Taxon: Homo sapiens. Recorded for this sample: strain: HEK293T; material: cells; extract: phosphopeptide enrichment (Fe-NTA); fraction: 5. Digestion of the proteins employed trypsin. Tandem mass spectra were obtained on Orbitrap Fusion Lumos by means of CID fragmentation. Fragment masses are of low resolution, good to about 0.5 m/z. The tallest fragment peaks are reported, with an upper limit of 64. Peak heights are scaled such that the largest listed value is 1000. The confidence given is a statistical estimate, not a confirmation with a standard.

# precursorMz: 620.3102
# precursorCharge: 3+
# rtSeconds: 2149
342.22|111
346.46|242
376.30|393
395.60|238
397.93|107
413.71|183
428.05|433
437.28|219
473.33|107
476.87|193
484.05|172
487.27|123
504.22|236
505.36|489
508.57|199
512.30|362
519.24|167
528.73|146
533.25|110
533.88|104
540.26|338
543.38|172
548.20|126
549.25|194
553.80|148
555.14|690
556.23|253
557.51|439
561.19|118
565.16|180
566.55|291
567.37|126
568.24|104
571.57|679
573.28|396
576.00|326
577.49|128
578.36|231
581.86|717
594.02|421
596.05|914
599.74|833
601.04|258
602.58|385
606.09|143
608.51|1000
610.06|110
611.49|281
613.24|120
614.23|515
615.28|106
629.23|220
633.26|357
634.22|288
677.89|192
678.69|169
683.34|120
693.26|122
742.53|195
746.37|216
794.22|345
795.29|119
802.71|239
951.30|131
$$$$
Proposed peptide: (tmt)-LQHT(ph)YLC(cam)EEK(tmt)
How sure: high
PTMs: a TMT 6/10/11-plex tag on the N-terminus, phosphorylation on T4, carbamidomethylation on C7 and a TMT 6/10/11-plex tag on K10
Precursor mass error: -0.8 ppm
Share of listed intensity explained: 22%
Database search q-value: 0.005
Organism: Homo sapiens
Residues whose order the peaks leave open: L1-H3, T4-Y5
Annotated peaks:
| m/z | ion |
|---|---|
| 376.30 | y1 |
| 505.36 | y2 |
| 794.22 | y4 |
| 608.51 | b3 |
| 476.87 | b5²⁺ |
| 533.25 | b6²⁺ |
| 613.24 | b7²⁺ |
| 677.89 | b8²⁺ |
| 742.53 | b9²⁺ |
| 577.49 | y7-H3PO4²⁺ |
| 346.46 | b4-H3PO4²⁺ |
| 428.05 | b5-H3PO4²⁺ |
| 795.29 | y4+i |